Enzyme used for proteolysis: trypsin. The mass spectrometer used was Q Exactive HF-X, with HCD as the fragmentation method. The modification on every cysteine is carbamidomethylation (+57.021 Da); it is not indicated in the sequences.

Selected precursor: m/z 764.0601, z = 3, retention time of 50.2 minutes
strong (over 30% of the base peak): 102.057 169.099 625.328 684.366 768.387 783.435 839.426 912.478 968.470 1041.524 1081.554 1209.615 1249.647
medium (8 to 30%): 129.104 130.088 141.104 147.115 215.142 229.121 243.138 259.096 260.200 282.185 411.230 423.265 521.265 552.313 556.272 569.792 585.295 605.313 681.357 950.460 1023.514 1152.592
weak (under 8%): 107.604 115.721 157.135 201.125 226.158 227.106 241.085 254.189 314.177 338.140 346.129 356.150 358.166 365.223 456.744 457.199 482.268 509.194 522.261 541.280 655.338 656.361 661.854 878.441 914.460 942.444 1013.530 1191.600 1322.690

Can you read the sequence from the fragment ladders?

The uncharged mass of the precursor at m/z 764.0601 (3+) is 2289.158 Da.

Series: y; read from: C-terminus; start: water plus a proton (19.018):
y1 147.115: +128.097 = K
y2 260.200: +113.085 = L/I
y3 423.265: +163.065 = Y
y4 552.313: +129.048 = E
y5 681.357: +129.044 = E
y6 768.387: +87.030 = S
y7 839.426: +71.039 = A
y8 968.470: +129.044 = E
y9 1081.554: +113.084 = L/I
y10 1152.592: +71.038 = A
y11 1249.647: +97.055 = P
Whole peptide (MH+) minus the last y ion: 1040.52 = a gap, not read here

b ions: N-terminus first, starting mass one proton (1.007):
b2 226.158: +225.151 = a gap consistent with K + P
b(n) 585.295: +359.137 = a gap, not read here
b(n) 684.366: +99.071 = V
b(n) 783.435: +99.069 = V
b(n) 912.478: +129.043 = E
b(n) 1041.524: +129.046 = E
b(n) 1209.615: +168.091 = a gap consistent with A + P
b(n) 1322.690: +113.075 = L/I

What the steps support is [225.151 Da][359.137 Da]VVEEPALEASEEYLK; they leave the rest open. Mass does not tell L from I, so L stands for either.

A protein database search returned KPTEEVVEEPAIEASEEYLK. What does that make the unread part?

225.151 = KP (calculated 225.148)
359.137 = TEE (calculated 359.133)
Whole peptide: calculated 2289.126 Da, measured 2289.158.

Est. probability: 0.99
Explained peaks:
m/z 102.057: imm. E
m/z 129.104: y1-H2O
m/z 130.088: y1-NH3
m/z 141.104: PA-CO internal
m/z 147.115: y1
m/z 169.099: PA internal
m/z 201.125: EV-CO internal
m/z 215.142: IE-CO internal
m/z 226.158: b2
m/z 227.106: EP internal
m/z 229.121: EV internal
m/z 241.085: EE-H2O internal
m/z 243.138: IE internal
m/z 259.096: EE internal
m/z 260.200: y2
m/z 282.185: PAI internal
m/z 314.177: AIE internal
m/z 338.140: EEP-H2O internal
m/z 346.129: SEE internal
m/z 356.150: EEP internal
m/z 358.166: EEV internal
m/z 411.230: EPAI internal
m/z 423.265: y3
m/z 456.744: b8^2
m/z 457.199: PTEE internal
m/z 482.268: PAIEA internal
m/z 509.194: SEEY internal
m/z 521.265: b9^2
m/z 541.280: y9^2
m/z 552.313: y4
m/z 556.272: PTEEV internal
m/z 569.792: b10^2
m/z 585.295: b5
m/z 605.313: b11^2
m/z 625.328: y11^2
m/z 655.338: PTEEVV internal
m/z 661.854: b12^2
m/z 681.357: y5
m/z 684.366: b6
m/z 768.387: y6
m/z 783.435: b7
m/z 839.426: y7
m/z 912.478: b8
m/z 950.460: y8-H2O
m/z 968.470: y8
m/z 1013.530: a9
m/z 1023.514: b9-H2O
m/z 1041.524: b9
m/z 1081.554: y9
m/z 1152.592: y10
m/z 1191.600: b11-H2O
m/z 1209.615: b11
m/z 1249.647: y11
m/z 1322.690: b12